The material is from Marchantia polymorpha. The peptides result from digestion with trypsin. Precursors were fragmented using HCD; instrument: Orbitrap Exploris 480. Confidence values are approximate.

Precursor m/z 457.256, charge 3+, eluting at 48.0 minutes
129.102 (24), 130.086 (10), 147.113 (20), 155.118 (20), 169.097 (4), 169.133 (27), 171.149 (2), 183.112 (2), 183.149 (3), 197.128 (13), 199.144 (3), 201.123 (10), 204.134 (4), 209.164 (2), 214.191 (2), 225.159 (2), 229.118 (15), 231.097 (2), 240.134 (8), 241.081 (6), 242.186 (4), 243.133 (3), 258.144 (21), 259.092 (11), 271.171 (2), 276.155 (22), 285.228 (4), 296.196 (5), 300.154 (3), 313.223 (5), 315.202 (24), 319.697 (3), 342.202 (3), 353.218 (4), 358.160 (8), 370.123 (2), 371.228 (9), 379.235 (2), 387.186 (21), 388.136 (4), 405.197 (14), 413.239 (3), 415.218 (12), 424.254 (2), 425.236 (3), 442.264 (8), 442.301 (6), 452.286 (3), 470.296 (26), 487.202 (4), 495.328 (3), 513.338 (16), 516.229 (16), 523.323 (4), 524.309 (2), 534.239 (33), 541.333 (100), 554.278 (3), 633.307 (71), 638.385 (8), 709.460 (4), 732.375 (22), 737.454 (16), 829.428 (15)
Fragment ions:
| m/z | ion |
|---|---|
| 147.113 | y1 |
| 276.155 | y2 |
| 405.197 | y3 |
| 534.239 | y4 |
| 633.307 | y5 |
| 732.375 | y6 |
| 829.428 | y7 |
| 415.218 | y7²⁺ |
| 242.186 | b2 |
| 371.228 | b3 |
| 470.296 | b4 |
| 541.333 | b5 |
| 271.171 | b5²⁺ |
| 638.385 | b6 |
| 319.697 | b6²⁺ |
| 737.454 | b7 |
| 129.102 | y1-H2O |
| 130.086 | y1-NH3 |
| 258.144 | y2-H2O |
| 387.186 | y3-H2O |
| 516.229 | y4-H2O |
| 225.159 | b2-NH3 |
| 353.218 | b3-H2O |
| 452.286 | b4-H2O |
| 523.323 | b5-H2O |
| 524.309 | b5-NH3 |
| 214.191 | a2 |
| 442.301 | a4 |
| 513.338 | a5 |
| 709.460 | a7 |
| 169.097 | AP internal |
| 169.133 | PV-CO internal |
| 171.149 | VV-CO internal |
| 197.128 | PV internal |
| 199.144 | VV internal |
| 201.123 | EV-CO internal |
| 229.118 | EV internal |
| 231.097 | EE-CO internal |
| 241.081 | EE-H2O internal |
| 243.133 | LE internal |
| 259.092 | EE internal |
| 296.196 | PVV internal |
| 300.154 | EVA internal |
| 342.202 | LEV internal |
| 358.160 | VEE internal |
| 370.123 | EEE-H2O internal |
| 388.136 | EEE internal |
| 413.239 | LEVA internal |
| 425.236 | PVVE internal |
| 487.202 | VEEE internal |
| 554.278 | PVVEE internal |
Candidate: KLEVAPVVEEEK (confidence 99%)
Formula: C61H104N14O21; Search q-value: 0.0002; Protein: Biotin carboxyl carrier protein of acetyl-CoA carboxylase (AXG93_3932s1090, A0A176VKB0); Position in protein: 71-82; Termini: one end was not made by the enzyme